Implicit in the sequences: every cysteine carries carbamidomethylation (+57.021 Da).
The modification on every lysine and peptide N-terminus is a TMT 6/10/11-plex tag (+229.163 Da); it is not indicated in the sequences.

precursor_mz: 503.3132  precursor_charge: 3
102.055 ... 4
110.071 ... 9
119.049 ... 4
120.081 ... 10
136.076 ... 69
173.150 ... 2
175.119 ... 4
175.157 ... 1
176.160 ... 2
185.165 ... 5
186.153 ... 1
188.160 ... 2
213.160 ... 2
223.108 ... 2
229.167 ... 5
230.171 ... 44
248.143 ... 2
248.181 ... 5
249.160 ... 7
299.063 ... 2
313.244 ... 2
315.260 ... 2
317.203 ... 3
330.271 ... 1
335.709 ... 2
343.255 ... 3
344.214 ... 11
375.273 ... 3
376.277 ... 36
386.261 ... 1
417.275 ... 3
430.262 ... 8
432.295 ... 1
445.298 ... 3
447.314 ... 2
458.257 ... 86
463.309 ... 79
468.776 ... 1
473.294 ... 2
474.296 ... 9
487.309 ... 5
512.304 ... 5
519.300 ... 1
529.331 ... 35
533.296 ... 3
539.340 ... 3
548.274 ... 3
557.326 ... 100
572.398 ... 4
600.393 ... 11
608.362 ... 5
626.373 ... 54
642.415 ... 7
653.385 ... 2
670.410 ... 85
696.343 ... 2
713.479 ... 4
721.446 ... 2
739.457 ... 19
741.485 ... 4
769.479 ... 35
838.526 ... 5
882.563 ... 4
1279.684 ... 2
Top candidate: NNVLVLYSK
Confidence: 99%
Alternatives: none
Theoretical neutral mass: 1506.9176 Da
Share of listed intensity explained: 83%
Cleavages seen: 8 of 8
From protein: Protein disulfide-isomerase A5 (PDIA5, Q14554)
Protein positions: 47-55
Protein's organism: Homo sapiens
Explained peaks:
  557.33 b3
  458.26 b2
  670.41 b4
  463.31 y2
  136.08 imm. Y
  626.37 y3
  230.17 intact tag
  376.28 y1
  769.48 b5
  529.33 a3
  739.46 y4
  344.21 b1
  430.26 a2
  642.42 a4
  838.53 y5
  185.17 int(VL-CO)
  608.36 y3-H2O
  741.49 a5
  882.56 b6
  445.30 y2-H2O
  213.16 int(VL)
  653.39 b4-NH3
  721.45 y4-H2O

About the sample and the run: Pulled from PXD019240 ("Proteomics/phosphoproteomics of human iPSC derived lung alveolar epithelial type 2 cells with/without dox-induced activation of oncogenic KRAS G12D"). The sample was sourced from Homo sapiens. Experimental condition: strain: iPSC line with NKX2-1 GFP and SFTPC tdTomato reporters; material: iPSC-derived alveolar epithelial type 2 cells; genotype: doxycycline-inducible KRAS G12D in AAVS1; extract: whole proteome; tmt mix: doxycycline vs vehicle. Enzyme: trypsin. MS/MS acquired on Q Exactive HF-X. Peaks come from MaxQuant's processed lists, in which most multiply charged fragments are given as 1+.